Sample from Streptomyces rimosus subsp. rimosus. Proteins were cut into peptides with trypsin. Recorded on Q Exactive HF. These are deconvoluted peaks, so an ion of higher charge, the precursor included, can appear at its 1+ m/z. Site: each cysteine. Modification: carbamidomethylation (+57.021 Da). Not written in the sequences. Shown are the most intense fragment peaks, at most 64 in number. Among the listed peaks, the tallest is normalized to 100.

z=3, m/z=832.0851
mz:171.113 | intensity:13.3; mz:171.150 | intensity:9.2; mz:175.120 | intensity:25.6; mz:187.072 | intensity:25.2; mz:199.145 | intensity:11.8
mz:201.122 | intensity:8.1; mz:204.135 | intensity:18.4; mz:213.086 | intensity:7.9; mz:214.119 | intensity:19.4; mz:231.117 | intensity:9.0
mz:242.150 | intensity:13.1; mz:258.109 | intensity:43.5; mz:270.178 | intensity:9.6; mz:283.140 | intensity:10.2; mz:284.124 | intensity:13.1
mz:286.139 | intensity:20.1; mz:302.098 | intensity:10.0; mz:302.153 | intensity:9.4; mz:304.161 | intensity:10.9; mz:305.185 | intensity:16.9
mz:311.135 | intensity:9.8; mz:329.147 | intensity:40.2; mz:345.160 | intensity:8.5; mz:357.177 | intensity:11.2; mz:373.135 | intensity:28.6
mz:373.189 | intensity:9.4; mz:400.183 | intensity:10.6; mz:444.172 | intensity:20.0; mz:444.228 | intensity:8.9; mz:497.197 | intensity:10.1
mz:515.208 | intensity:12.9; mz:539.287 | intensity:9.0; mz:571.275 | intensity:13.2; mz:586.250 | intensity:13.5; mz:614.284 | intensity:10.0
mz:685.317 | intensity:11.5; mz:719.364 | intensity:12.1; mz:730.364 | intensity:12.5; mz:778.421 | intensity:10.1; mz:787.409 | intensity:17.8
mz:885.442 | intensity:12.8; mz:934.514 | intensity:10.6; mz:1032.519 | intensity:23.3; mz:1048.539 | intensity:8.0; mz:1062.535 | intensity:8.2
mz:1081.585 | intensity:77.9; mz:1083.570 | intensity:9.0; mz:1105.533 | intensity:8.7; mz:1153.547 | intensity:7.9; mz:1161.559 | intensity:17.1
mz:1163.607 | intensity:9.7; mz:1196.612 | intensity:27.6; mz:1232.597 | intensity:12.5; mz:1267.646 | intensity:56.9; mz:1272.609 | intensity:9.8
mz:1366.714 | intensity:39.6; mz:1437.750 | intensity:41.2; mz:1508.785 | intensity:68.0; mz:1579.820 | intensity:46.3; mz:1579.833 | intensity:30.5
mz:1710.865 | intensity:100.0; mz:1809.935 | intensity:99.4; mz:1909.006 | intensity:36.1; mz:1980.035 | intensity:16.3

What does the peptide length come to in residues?
Residues: 26.

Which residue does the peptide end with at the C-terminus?
Lysine, written K.

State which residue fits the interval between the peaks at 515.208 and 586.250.
The separation is 71.042, consistent with alanine (A) at residue mass 71.037.

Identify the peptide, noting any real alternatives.
AAADADAVVMAAAVADFRPAAYATGK (confidence 0.99)

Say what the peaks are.
204.14 = y2 | 305.19 = y3 | 539.29 = y5 | 778.42 = y8 | 934.51 = y9 | 1081.59 = y10 | 1196.61 = y11 | 1267.65 = y12 | 1366.71 = y13 | 1437.75 = y14 | 1508.79 = y15 | 1579.82 = y16 | 1710.87 = y17 | 1809.94 = y18 | 1909.01 = y19 | 1980.04 = y20 | 1083.57 = y22++ | 214.12 = b3 | 329.15 = b4 | 400.18 = b5 | 515.21 = b6 | 586.25 = b7 | 685.32 = b8 | 311.14 = b4-H2O | 497.20 = b6-H2O | 171.11 = internal-AV | 171.15 = internal-VV-CO | 187.07 = internal-AD | 199.15 = internal-VV | 231.12 = internal-VM | 242.15 = internal-AAV | 258.11 = internal-AAD | 286.14 = internal-DAV | 302.10 = internal-DAD | 302.15 = internal-VMA | 345.16 = internal-MAAA | 357.18 = internal-ADAV | 373.14 = internal-ADAD | 373.19 = internal-VMAA

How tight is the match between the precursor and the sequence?
Theoretical m/z 832.0847; mass error +0.5 ppm.

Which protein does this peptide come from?
Coenzyme A biosynthesis bifunctional protein CoaBC (coaBC, A0ABY3ZCN5), residues 301 to 326.